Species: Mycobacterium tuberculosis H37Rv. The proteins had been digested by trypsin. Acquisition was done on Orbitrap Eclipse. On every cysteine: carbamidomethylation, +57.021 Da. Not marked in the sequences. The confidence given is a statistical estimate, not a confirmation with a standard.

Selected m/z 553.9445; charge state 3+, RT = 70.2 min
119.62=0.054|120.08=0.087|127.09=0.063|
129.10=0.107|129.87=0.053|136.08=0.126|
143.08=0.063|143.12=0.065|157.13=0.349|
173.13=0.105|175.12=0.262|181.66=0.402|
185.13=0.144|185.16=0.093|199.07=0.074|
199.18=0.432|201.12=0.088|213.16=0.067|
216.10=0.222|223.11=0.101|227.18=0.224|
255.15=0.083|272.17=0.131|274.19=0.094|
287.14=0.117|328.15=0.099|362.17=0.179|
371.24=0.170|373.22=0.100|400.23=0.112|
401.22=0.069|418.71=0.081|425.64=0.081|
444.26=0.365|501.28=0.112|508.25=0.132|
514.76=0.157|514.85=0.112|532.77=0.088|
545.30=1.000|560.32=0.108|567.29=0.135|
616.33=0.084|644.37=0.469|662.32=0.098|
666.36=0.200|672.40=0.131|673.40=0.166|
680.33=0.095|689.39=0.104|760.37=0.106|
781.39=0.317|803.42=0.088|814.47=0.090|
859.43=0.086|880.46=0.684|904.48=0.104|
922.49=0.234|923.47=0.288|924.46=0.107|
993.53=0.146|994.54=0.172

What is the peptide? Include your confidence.
NTALDDTDGLVTATPR, 0.99

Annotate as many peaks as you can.
175.12 -> y1 | 199.07 -> b2-NH3 | 216.10 -> b2 | 255.15 -> y2-NH3 | 272.17 -> y2 | 287.14 -> b3 | 373.22 -> y3 | 400.23 -> b4 | 444.26 -> y4 | 545.30 -> y5 | 644.37 -> y6 | 814.47 -> y8
Further peaks fit a co-eluting peptide: LLVDVQYTR, charge 2, m/z 553.81; its peaks: 227.18 -> b2 | 567.29 -> y4 | 666.36 -> y5 | 781.39 -> y6 | 880.46 -> y7 | 993.53 -> y8